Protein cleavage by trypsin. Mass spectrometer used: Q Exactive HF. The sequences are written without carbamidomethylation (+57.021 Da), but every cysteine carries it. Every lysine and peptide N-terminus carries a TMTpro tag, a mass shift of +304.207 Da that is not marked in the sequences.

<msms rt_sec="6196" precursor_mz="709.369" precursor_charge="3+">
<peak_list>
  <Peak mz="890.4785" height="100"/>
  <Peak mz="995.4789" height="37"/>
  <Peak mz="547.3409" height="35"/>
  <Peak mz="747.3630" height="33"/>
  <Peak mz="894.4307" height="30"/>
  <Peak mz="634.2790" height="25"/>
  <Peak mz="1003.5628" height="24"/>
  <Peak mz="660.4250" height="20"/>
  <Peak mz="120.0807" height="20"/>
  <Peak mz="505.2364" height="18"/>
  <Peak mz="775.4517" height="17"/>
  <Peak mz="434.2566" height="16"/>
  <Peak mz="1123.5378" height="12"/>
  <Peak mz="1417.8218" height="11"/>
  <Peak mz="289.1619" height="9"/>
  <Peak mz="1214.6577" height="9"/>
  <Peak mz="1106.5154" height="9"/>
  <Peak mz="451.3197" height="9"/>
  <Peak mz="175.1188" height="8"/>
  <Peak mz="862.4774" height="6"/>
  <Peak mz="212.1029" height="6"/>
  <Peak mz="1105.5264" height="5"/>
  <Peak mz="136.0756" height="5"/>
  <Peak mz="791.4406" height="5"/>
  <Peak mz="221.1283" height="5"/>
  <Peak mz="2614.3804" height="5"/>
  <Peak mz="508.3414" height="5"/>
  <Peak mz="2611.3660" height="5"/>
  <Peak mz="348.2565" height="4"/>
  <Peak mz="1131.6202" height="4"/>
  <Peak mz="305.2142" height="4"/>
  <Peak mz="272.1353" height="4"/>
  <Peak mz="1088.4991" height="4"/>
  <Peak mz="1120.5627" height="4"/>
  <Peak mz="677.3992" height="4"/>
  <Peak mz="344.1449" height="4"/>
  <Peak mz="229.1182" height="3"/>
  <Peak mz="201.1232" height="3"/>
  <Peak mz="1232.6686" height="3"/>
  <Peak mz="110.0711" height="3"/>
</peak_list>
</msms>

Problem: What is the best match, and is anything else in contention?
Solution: ELLDDLQTFLESENR (almost certain)

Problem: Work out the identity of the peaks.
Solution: [(175.1188, "y1+"), (289.1619, "y2+"), (505.2364, "y4+"), (634.2790, "y5+"), (747.3630, "y6+"), (894.4307, "y7+"), (995.4789, "y8+"), (1123.5378, "y9+"), (434.2566, "b1+"), (547.3409, "b2+"), (660.4250, "b3+"), (775.4517, "b4+"), (890.4785, "b5+"), (1003.5628, "b6+"), (1131.6202, "b7+"), (1232.6686, "b8+"), (272.1353, "y2-NH3+"), (1105.5264, "y9-H2O+"), (1106.5154, "y9-NH3+"), (1214.6577, "b8-H2O+"), (201.1232, "internal LD-CO"), (229.1182, "internal LD"), (344.1449, "internal LDD"), (120.0807, "imm F"), (305.2142, "cleaved tag")]